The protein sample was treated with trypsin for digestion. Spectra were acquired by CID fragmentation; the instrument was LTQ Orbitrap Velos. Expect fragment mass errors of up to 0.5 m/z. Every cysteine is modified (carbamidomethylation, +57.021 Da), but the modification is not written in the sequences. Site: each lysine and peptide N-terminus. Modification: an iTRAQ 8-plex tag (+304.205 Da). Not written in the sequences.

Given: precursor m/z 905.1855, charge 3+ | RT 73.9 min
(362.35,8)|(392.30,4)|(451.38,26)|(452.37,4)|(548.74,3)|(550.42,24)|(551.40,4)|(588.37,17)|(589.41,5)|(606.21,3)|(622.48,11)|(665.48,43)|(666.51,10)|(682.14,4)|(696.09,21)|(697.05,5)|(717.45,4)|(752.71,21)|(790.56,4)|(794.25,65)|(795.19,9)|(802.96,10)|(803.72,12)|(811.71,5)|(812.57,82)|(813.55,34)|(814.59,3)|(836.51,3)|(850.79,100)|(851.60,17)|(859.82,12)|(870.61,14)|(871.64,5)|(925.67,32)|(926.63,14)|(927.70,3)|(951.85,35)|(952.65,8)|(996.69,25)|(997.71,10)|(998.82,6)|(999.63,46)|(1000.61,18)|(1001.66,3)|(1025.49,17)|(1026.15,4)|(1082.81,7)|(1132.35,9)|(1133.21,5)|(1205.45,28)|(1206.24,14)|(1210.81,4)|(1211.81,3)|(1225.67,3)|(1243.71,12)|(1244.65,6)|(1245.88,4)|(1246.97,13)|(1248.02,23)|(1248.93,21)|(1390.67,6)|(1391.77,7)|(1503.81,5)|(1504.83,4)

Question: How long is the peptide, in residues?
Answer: 19 residues in total.

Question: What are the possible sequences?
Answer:
- GPPTNVEPFFITLALFDVK | 99%

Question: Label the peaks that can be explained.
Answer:
451.38  y1
550.42  y2
665.48  y3
812.57  y4
925.67  y5
996.69  y6
1210.81  y8
362.35  b1
870.61  b6
999.63  b7
1243.71  b9
622.48  b9 2+
1390.67  b10
696.09  b10 2+
1503.81  b11
752.71  b11 2+
802.96  b12 2+
859.82  b13 2+
951.85  b15 2+
1025.49  b16 2+
1082.81  b17 2+
1132.35  b18 2+
1225.67  b9-H2O
794.25  b12-H2O 2+
850.79  b13-H2O 2+
452.37  y1 13C
551.40  y2 13C
666.51  y3 13C
813.55  y4 13C
871.64  b6 13C
926.63  y5 13C
997.71  y6 13C
1000.61  b7 13C
1211.81  y8 13C
1244.65  b9 13C
1391.77  b10 13C
1504.83  b11 13C

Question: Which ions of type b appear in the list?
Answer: b1, b6, b7, b9, b10, b11, b12, b13, b15, b16, b17 and b18.